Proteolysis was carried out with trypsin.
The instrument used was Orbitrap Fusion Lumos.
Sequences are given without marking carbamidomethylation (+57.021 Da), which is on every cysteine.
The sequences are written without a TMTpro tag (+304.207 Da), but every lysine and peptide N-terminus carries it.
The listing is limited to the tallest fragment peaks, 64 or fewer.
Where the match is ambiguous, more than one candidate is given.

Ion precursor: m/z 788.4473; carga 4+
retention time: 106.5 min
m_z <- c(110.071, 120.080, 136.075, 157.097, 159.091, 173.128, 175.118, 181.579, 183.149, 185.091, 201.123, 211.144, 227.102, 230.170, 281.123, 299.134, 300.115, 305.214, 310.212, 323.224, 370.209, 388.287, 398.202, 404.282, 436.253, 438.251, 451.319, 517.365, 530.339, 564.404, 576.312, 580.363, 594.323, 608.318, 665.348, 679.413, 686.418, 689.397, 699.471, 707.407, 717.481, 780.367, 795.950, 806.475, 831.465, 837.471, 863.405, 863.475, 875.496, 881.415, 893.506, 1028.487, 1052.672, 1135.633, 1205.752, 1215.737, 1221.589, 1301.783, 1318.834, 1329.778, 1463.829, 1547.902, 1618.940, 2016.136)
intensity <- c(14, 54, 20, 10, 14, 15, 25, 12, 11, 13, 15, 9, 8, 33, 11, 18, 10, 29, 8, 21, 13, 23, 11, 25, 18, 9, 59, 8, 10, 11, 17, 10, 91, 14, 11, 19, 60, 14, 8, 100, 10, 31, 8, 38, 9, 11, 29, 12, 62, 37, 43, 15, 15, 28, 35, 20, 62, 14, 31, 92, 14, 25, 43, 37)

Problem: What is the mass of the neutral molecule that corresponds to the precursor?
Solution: 3149.760 Da = 4 × (m/z − 1.00728).

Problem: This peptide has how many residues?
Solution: The peptide is 24 residues long.

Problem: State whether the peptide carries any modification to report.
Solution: Modifications to report: none.

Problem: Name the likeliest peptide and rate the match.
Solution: MGTLVSLEPSNVANDISKPVLTTR
Probability correct: 99%
Close rivals: none close

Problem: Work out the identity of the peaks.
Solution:
internal PS-CO: 157.10
internal SL-CO: 173.13
y1: 175.12
internal PS: 185.09
internal SL: 201.12
internal EP: 227.10
internal PSN-H2O: 281.12
internal PSN: 299.13
cleaved tag: 305.21
internal PVL: 310.21
internal PSNV: 398.20
b1: 436.25
b3-H2O: 576.31
b3: 594.32
a4: 679.41
y6: 686.42
b4-H2O: 689.40
b4: 707.41
b5: 806.48
b6-H2O: 875.50
b6: 893.51
b8: 1135.63
y8: 1205.75
y9: 1318.83
y11: 1547.90
y12: 1618.94
y16: 2016.14

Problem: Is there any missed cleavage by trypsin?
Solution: No, none.

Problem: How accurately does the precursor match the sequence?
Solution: A theoretical m/z of 788.4477 puts the error at -0.5 ppm.

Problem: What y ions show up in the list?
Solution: y1, y6, y8, y9, y11, y12 and y16.